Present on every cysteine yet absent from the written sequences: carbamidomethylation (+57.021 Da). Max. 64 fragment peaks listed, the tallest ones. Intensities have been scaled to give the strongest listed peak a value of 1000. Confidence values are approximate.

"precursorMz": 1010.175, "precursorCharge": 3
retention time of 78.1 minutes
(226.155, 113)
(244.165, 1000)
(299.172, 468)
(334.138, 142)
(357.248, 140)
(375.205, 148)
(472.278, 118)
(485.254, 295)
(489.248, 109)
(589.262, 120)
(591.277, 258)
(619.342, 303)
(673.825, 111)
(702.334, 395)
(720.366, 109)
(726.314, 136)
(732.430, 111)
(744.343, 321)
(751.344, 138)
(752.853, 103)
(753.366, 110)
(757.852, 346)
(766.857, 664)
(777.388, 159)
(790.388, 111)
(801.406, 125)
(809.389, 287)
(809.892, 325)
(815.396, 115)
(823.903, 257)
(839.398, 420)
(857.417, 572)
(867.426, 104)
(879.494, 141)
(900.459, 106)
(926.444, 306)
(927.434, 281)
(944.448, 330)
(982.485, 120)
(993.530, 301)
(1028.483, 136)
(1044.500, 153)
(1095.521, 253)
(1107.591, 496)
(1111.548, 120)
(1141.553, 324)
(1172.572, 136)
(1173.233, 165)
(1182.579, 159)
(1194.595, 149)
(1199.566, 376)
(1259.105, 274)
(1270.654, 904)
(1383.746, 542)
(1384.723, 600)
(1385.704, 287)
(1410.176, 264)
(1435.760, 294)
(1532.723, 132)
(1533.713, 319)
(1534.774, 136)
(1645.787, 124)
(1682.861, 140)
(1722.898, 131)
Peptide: ESKDHFISPSAFGEILYNNFLFDIPK
Chance of being right: 99%
PTMs: none | Formula: C143H206N32O41 | Share of listed intensity explained: 60% | Cleavages seen: 17 of 25 | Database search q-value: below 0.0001 | Organism: Homo sapiens | Precursor neutral mass: 3027.503 Da
Ions assigned:
(226.155, 113) y2-H2O
(244.165, 1000) y2
(299.172, 468) none
(334.138, 142) internal FGE
(357.248, 140) y3
(375.205, 148) internal NFL
(472.278, 118) y4
(485.254, 295) internal HFIS
(489.248, 109) internal NNFL
(589.262, 120) internal PSAFGE
(591.277, 258) b11-H2O 2+
(619.342, 303) y5
(673.825, 111) b12 2+
(702.334, 395) b13 2+
(720.366, 109) none
(726.314, 136) b6-H2O
(732.430, 111) y6
(744.343, 321) b6
(751.344, 138) none
(752.853, 103) none
(753.366, 110) none
(757.852, 346) b14-H2O 2+
(766.857, 664) b14 2+
(777.388, 159) none
(790.388, 111) none
(801.406, 125) none
(809.389, 287) none
(809.892, 325) none
(815.396, 115) none
(823.903, 257) none
(839.398, 420) b7-H2O
(857.417, 572) b7
(867.426, 104) none
(879.494, 141) y7
(900.459, 106) none
(926.444, 306) b8-H2O
(927.434, 281) b8-NH3
(944.448, 330) b8
(982.485, 120) none
(993.530, 301) y8
(1028.483, 136) none
(1044.500, 153) none
(1095.521, 253) none
(1107.591, 496) y9
(1111.548, 120) none
(1141.553, 324) none
(1172.572, 136) none
(1173.233, 165) none
(1182.579, 159) none
(1194.595, 149) none
(1199.566, 376) b11
(1259.105, 274) none
(1270.654, 904) y10
(1383.746, 542) y11
(1384.723, 600) none
(1385.704, 287) none
(1410.176, 264) none
(1435.760, 294) none
(1532.723, 132) b14
(1533.713, 319) none
(1534.774, 136) none
(1645.787, 124) b15
(1682.861, 140) y14
(1722.898, 131) none

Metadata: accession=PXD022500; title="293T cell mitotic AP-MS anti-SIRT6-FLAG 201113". Species: Homo sapiens. Conditions of this sample: strain: HEK293T; material: cells; treatment: paclitaxel (mitotic arrest); time: mitosis; medium: DMEM with 10% fetal bovine serum; extract: anti-FLAG immunoprecipitation, in-gel digest. Digested with trypsin. Instrument: Q Exactive HF (fragmentation by HCD).